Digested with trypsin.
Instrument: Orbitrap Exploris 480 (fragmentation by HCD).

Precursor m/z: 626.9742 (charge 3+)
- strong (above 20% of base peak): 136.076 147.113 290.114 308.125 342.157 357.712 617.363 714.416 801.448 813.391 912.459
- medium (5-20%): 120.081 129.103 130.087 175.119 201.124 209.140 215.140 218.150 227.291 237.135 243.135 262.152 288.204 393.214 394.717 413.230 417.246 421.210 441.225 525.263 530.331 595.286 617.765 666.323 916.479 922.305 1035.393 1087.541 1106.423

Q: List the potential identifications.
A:
  GSYLIEEGNDSPSLELR (prob. 99%)

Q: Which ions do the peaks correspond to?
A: 136.076 imm Y, 175.119 y1, 201.124 internal-SL, 215.140 internal-IE-CO, 243.135 internal-IE, 288.204 y2, 290.114 b3-H2O, 308.125 b3, 357.712 y6 2+, 393.214 a4, 417.246 y3, 421.210 b4, 530.331 y4, 617.363 y5, 714.416 y6, 801.448 y7, 916.479 y8, 1087.541 y10

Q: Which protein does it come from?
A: Methylcrotonoyl-CoA carboxylase subunit alpha, mitochondrial (MCCA, Q42523), residues 576 to 592; it is shared, with other genes numbering 2.

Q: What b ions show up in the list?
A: b3 and b4.